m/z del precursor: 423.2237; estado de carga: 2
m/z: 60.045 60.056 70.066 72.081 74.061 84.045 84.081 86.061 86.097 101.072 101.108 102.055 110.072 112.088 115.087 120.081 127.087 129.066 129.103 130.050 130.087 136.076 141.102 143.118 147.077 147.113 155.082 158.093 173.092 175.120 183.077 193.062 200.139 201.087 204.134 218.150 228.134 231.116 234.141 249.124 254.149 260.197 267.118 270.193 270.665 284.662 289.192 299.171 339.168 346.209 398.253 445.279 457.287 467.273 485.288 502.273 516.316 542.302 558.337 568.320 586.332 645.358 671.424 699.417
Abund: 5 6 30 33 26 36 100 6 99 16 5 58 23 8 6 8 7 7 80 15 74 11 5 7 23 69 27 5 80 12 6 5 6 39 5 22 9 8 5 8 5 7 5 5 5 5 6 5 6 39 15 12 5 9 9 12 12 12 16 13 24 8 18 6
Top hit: AEEAVGAAK
Confidence: firm
Elemental formula: C35H60N10O14; Mass error: +4.5 ppm; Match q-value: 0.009; Order not shown by the fragments: A1-E2, G6-A7
Annotation: 84.081 Imm-K-NH3 | 173.092 a2 | 129.103 y1-H2O | 130.087 y1-NH3 | 147.113 y1 | 102.055 Imm-E | 201.087 b2 | 346.209 y4 | 84.045 Imm-E-H2O | 72.081 Imm-V | 218.150 y2 | 445.279 y5 | 516.316 y6 | 228.134 internal-AVG | 645.358 y7 | 183.077 b2-H2O | 200.139 y2-H2O | 299.171 internal-AVGA | 101.108 Imm-K

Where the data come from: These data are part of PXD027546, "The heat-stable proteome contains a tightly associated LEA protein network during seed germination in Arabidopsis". Sample: Arabidopsis thaliana. The sample: strain: Col-0; genotype: wild type; extract: heat-stable protein fraction. Digestion protease: trypsin. Precursors were fragmented using HCD; instrument: Q Exactive HF.